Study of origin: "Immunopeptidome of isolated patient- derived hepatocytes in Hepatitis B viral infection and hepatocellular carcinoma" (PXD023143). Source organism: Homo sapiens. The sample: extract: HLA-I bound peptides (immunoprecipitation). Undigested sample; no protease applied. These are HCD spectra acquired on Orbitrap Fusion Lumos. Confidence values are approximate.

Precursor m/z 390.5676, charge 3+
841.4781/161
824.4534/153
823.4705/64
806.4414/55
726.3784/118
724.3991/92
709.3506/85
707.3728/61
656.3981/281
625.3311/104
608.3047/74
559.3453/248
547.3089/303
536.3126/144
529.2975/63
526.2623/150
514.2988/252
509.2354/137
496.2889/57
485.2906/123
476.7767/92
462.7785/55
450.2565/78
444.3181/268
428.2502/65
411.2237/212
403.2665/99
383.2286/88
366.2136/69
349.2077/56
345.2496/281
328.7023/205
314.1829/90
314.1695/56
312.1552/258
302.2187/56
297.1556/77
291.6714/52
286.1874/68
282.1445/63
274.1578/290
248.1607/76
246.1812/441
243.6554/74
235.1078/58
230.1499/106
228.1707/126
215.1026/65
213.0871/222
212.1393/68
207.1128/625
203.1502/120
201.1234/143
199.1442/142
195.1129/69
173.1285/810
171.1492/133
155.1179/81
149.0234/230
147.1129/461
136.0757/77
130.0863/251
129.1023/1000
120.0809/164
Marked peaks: y1 +K 147.1129, y2 +V 246.1812, y3 +V 345.2496, y3^2 173.1285, y4 +V 444.3181, y5 +D 559.3453, y6 +P 656.3981, y6^2 328.7023, y8 +GQ 841.4781, y9^2 +K 485.2906, b2 +TV 201.1234, b5 +KGQ 514.2988, b7 +PD 726.3784, y1-H2O 129.1023, y1-NH3 130.0863, y2-H2O 228.1707, y8-H2O 823.4705, y8-NH3 824.4534, y9-NH3^2 476.7767, b5-H2O 496.2889, b7-NH3 709.3506, int VV-CO 171.1492, int VV 199.1442, int PD 213.0871, int DV 215.1026, int PDV 312.1552, int DVV 314.1695, int KGQ 314.1829, int PDVV 411.2237
Match: TVKGQPDVVVK [very strong]
Calculated mass: 1168.6816 Da
Mass error: -0.5 ppm
Matched intensity: 63%
Bond coverage: 8 of 10
Protein's organism: Homo sapiens
Residues whose order the peaks leave open: T1-V2, G4-Q5